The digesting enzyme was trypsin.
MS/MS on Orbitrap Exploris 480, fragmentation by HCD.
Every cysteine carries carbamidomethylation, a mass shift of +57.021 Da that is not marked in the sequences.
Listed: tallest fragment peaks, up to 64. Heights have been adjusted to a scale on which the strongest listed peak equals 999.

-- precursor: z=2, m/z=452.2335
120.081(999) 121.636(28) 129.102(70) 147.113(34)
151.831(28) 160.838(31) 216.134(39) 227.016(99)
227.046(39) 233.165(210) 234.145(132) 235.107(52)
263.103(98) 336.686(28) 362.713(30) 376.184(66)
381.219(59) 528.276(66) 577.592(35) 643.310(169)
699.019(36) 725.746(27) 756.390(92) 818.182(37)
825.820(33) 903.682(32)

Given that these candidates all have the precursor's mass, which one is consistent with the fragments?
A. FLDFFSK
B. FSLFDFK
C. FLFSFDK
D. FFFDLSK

A
How many b and y ions does each candidate match? 7 for A, 3 for B, 3 for C and 3 for D.

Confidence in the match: very strong, 99%
Fragment ions: 120.081 Imm-F; 233.165 a2; 643.310 y5; 234.145 y2; 263.103 internal DF; 756.390 y6; 129.102 y1-H2O; 376.184 b3; 528.276 y4; 381.219 y3; 235.107 internal FS; 216.134 y2-H2O; 147.113 y1